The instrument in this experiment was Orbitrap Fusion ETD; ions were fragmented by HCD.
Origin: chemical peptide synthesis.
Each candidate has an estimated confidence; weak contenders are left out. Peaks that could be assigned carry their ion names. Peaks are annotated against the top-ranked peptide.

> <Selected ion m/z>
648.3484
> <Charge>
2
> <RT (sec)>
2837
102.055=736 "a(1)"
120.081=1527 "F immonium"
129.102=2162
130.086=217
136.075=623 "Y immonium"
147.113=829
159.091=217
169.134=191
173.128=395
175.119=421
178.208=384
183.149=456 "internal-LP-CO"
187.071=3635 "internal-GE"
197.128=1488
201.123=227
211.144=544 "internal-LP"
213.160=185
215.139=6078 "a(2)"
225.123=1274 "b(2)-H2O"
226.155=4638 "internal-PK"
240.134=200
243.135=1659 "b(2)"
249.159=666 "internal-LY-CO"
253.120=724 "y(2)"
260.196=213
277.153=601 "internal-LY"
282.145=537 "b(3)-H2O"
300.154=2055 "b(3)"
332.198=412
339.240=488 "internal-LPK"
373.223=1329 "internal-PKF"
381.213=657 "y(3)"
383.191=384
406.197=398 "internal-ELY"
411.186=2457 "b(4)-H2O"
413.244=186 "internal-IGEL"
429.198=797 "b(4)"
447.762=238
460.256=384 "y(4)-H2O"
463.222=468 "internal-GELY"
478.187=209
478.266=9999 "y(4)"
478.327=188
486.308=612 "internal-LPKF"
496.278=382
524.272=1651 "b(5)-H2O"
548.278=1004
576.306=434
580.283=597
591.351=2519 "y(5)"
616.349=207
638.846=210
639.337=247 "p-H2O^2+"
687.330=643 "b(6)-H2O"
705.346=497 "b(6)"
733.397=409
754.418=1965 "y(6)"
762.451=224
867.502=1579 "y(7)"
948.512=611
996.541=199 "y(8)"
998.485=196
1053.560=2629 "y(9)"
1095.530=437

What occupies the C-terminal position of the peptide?
S, that is, serine.

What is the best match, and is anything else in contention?
EIGELYLPKFS - 0.99

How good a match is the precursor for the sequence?
Since the calculated m/z is 648.3477, the error works out to +1.0 ppm.

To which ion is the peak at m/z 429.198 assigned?
The ion at m/z 429.198 is b(4), corresponding to the first 4 residues (EIGE), charge 1+.